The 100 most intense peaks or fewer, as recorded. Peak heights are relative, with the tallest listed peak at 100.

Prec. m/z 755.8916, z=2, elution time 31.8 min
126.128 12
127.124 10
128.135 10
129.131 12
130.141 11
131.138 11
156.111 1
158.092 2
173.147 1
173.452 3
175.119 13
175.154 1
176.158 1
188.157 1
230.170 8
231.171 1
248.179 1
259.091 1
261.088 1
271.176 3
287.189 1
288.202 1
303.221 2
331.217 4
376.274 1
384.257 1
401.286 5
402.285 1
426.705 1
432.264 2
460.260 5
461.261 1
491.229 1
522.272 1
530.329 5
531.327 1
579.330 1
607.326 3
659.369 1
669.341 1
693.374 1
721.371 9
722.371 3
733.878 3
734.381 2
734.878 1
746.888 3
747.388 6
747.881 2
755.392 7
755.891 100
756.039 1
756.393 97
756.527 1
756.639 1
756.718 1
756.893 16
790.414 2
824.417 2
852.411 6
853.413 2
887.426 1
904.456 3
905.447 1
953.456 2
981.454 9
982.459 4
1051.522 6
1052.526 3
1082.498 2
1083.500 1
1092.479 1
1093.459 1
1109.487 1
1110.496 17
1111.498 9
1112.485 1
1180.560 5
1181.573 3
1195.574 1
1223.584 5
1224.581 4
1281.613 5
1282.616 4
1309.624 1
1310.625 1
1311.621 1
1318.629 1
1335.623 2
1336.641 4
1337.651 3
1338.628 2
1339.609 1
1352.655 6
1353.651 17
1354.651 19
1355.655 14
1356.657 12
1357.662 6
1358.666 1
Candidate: [TMT6plex]-TEFNMEEILR
Posterior probability: 0.99
Elemental formula: C63[13C]4H108N15[15N]O21S; Theoretical neutral mass: 1509.7700 Da; Error: -0.9 ppm; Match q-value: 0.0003; Neutral mass: 1509.769 Da; Stretches of unproven order: none
Labelled peaks: 175.119 [y1], 288.202 [y2], 401.286 [y3], 530.329 [y4], 659.369 [y5], 790.414 [y6], 904.456 [y7], 1051.522 [y8], 1180.560 [y9], 331.217 [b1], 460.260 [b2], 607.326 [b3], 721.371 [b4], 852.411 [b5], 981.454 [b6], 1110.496 [b7], 1223.584 [b8], 158.092 [y1-17], 271.176 [y2-17], 384.257 [y3-17], 887.426 [y7-17], 1092.479 [b7-18], 1093.459 [b7-17], 303.221 [a1], 432.264 [a2], 579.330 [a3], 693.374 [a4], 824.417 [a5], 953.456 [a6], 1082.498 [a7], 746.888 [precursor-18^2+], 755.891 [precursor^2+], 259.091 [int. EE], 261.088 [int. ME], 230.170 [tag ion], 126.128 [reporter], 127.124 [reporter], 128.135 [reporter], 129.131 [reporter], 130.141 [reporter], 131.138 [reporter], 231.171 [tag ion 13C], 402.285 [y3 13C], 461.261 [b2 13C], 531.327 [y4 13C], 722.371 [b4 13C], 756.393 [precursor^2+ 13C], 853.413 [b5 13C], 982.459 [b6 13C], 1052.526 [y8 13C], 1083.500 [a7 13C], 1111.498 [b7 13C], 1181.573 [y9 13C], 1224.581 [b8 13C]

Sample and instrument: The sample was taken from Arabidopsis thaliana. Sample details: material: seedling. Proteins were digested with trypsin. Instrument = Q Exactive; fragmentation = HCD.